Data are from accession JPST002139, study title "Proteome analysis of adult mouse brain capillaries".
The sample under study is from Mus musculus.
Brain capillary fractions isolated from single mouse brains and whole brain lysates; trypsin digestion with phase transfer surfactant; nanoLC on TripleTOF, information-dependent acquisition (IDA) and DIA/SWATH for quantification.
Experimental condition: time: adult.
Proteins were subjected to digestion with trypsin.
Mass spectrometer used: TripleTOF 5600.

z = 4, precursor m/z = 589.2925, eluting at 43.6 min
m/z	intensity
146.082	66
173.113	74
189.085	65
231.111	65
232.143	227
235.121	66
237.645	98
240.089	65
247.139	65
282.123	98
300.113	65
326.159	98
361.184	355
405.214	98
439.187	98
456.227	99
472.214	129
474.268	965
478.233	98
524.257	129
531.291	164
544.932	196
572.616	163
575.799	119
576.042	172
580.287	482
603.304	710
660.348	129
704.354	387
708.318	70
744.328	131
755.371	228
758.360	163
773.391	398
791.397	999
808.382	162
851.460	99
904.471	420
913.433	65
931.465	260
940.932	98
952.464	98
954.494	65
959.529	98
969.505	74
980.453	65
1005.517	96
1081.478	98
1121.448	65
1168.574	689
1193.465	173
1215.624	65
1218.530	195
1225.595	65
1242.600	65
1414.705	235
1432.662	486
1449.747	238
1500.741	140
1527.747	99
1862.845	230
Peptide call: QQFSGIDEHGHLTISTELEGR [high]
Modified residues: none | Molecular formula: C100H156N30O36 | Theoretical neutral mass: 2353.1299 Da | Cleavages seen: 9 of 20 | Species: Mus musculus | Precursor neutral mass: 2353.141 Da
Marked peaks:
232.143,y2+
361.184,y3+
405.214,internal FSGI
474.268,y4+
603.304,y5+
704.354,y6+
758.360,b7-H2O+
773.391,y7-H2O+
791.397,y7+
904.471,y8+
940.932,b17++
1005.517,y9+
1081.478,b10-H2O+
1218.530,b11-H2O+
1432.662,b13-H2O+
1449.747,y13+
1862.845,b17-H2O+